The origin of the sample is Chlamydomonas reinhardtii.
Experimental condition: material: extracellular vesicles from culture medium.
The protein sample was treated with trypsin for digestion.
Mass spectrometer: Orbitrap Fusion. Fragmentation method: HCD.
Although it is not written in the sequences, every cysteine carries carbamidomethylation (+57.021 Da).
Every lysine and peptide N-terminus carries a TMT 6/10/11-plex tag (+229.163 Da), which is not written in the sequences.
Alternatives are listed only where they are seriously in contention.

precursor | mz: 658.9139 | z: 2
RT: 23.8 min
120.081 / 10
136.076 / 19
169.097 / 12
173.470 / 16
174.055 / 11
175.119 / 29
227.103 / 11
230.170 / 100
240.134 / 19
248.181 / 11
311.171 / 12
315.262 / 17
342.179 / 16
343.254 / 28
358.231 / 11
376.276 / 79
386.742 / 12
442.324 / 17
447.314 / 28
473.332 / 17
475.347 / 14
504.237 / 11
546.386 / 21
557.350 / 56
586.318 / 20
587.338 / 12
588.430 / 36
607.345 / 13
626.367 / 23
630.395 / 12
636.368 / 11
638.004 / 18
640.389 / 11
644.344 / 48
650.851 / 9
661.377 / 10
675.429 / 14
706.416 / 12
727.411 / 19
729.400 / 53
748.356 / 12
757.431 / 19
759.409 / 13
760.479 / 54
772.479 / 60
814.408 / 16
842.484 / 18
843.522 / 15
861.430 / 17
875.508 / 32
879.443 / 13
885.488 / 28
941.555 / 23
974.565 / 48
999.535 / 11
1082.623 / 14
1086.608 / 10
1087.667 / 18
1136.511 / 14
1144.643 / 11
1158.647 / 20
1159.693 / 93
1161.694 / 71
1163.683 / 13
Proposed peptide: LVDGDLVK
Match probability: 99%
Monoisotopic mass: 1315.8117 Da
Precursor mass error: +1.2 ppm
Intensity explained: 37%
Backbone bonds with an ion: 6 of 7
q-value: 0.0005
Source protein: DNA-directed RNA polymerase subunit (CHLRE_12g529600v5, A0A2K3D4R2)
Precursor neutral mass: 1315.813 Da
Residues the ladder does not order: G4-D5
Explained peaks:
tag ion	230.17
y1	376.28
b3	557.35
y5	760.48
b5	729.40
y7	974.57
y3	588.43
y6	875.51
b1	343.25
b7	941.56
b6	842.48
a1	315.26
b2	442.32
y2	475.35